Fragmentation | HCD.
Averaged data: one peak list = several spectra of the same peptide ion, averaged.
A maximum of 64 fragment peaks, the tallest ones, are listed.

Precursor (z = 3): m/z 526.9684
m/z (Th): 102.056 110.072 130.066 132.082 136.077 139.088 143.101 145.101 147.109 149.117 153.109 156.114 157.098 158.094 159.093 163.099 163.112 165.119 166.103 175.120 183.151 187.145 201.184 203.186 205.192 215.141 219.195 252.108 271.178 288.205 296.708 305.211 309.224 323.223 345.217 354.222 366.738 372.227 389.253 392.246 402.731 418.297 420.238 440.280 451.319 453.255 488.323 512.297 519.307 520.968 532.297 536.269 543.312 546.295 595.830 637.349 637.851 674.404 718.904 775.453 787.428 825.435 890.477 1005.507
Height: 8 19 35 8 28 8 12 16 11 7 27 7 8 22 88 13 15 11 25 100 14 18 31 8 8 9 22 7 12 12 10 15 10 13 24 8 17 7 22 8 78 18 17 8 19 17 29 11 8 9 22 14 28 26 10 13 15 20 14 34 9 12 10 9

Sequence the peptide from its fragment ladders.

For the precursor at m/z 526.9684 in charge state 3+, the neutral mass is 1577.883 Da.

y series, reading in from the C-terminus, initial value water plus a proton (19.018):
y1 175.120: +156.102 = R
y2 288.205: +113.085 = L/I
y3 389.253: +101.048 = T
y4 488.323: +99.070 = V
y5 674.404: +186.081 = W
y6 775.453: +101.049 = T
y7 890.477: +115.024 = D
y8 1005.507: +115.030 = D
Last y ion to MH+: 573.38 = a mass that would fit L/I + R, after taking off the terminal +304.21

Partial sequence: <573.38>DDTWVTLR. Any L could be I.

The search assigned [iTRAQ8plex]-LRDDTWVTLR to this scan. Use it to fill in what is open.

573.38 = [iTRAQ8plex]-LR (calculated 573.391)
Total: 1577.883 Da calculated, 1577.883 Da from the precursor.

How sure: 99%
What each peak is:
- y1, 175.120
- y2, 288.205
- y3, 389.253
- y4, 488.323
- y5, 674.404
- y6, 775.453
- y7, 890.477
- y8, 1005.507
- b1, 418.297
- b3++, 345.217
- b4++, 402.731
- b5++, 453.255
- b6++, 546.295
- b7++, 595.830
- y1-NH3, 158.094
- y2-NH3, 271.178
- y3-NH3, 372.227
- b4-NH3, 787.428
- b8-H2O++, 637.349
- precursor-H2O+++, 520.968
- internal-TL-CO, 187.145
- internal-TL, 215.141
- imm(W), 159.093
- tag ion, 305.211
- b8-H2O++ iso1, 637.851